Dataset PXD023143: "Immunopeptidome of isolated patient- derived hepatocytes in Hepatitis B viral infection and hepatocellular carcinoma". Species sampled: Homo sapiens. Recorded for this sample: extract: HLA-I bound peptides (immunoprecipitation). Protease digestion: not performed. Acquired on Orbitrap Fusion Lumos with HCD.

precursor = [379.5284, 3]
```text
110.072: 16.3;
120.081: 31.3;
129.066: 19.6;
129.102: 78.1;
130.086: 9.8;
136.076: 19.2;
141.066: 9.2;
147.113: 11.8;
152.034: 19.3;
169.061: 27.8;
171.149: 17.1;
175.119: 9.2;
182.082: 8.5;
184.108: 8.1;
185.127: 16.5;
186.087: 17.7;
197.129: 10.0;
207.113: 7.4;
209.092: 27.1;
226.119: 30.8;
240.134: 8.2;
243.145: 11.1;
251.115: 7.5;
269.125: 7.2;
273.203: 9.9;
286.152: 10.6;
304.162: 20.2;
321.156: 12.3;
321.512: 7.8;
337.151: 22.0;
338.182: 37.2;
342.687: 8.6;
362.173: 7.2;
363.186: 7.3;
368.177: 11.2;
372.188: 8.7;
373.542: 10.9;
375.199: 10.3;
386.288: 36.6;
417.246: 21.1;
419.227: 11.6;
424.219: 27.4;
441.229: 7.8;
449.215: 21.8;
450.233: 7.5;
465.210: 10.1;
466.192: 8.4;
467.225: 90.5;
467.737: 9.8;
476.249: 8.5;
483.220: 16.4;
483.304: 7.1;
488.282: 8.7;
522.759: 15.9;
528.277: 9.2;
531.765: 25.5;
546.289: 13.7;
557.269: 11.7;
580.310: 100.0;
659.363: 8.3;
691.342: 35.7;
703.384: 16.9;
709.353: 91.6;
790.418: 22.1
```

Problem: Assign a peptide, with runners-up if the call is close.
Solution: GQNKELERY [99%]

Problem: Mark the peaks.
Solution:
* 136.076 = immonium Y
* 169.061 = b2-NH3
* 182.082 = y1
* 186.087 = b2
* 243.145 = internal-NK
* 286.152 = internal-ER
* 321.156 = y2-NH3
* 338.182 = y2
* 372.188 = internal-NKE
* 419.227 = y6^2+
* 449.215 = y3-H2O
* 467.225 = y3
* 467.737 = y7-NH3^2+
* 476.249 = y7^2+
* 528.277 = internal-ELER
* 531.765 = y8-NH3^2+
* 557.269 = b5
* 580.310 = y4
* 691.342 = y5-H2O
* 709.353 = y5

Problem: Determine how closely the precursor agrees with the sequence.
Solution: The m/z should be 379.5280 in theory, so the error is +1.0 ppm.

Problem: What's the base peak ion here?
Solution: m/z 580.310 is identified as y4, representing the last 4 residues (LERY), charge 1+.

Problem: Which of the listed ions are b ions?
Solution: b2 and b5.